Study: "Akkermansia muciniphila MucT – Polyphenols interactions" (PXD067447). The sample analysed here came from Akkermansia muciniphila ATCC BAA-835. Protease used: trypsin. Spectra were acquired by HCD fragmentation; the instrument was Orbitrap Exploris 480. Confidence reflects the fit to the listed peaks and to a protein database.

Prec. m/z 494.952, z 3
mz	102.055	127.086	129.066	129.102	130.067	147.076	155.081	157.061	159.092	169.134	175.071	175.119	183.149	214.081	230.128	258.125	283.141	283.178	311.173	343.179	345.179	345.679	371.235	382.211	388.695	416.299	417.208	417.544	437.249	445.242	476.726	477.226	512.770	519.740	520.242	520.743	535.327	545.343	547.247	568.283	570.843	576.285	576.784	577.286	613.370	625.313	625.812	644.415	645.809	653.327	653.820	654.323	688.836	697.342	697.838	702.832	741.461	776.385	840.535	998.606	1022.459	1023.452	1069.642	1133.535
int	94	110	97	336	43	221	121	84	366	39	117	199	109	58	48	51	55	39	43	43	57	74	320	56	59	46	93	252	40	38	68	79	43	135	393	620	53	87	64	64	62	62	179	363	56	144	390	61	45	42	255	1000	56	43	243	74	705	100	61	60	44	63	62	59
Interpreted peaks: 416.30 -> y3 +IRK, 545.34 -> y4 +E, 644.42 -> y5 +V, 741.46 -> y6 +P, 371.24 -> y6 2+, 840.54 -> y7 +V, 998.61 -> y9 +GT, 1069.64 -> y10 +A, 535.33 -> y10 2+, 570.84 -> y11 2+ +A, 343.18 -> b3 +GVW, 625.31 -> b7-H2O, 129.10 -> a2, 102.06 -> immonium E, 159.09 -> immonium W
Putative peptide: GVWAAGTVPVEIRK
Probability correct: 0.99
Formula: C68H111N19O18 | Theoretical neutral mass: 1481.8354 Da | Share of listed intensity explained: 27% | Bonds covered: 8 of 13 | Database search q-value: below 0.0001 | From protein: Uncharacterized protein (Amuc_1569, B2ULK3) | Species: Akkermansia muciniphila | Observed mass: 1481.834 Da | Stretches of unproven order: G1-W3, G6-T7, I12-K14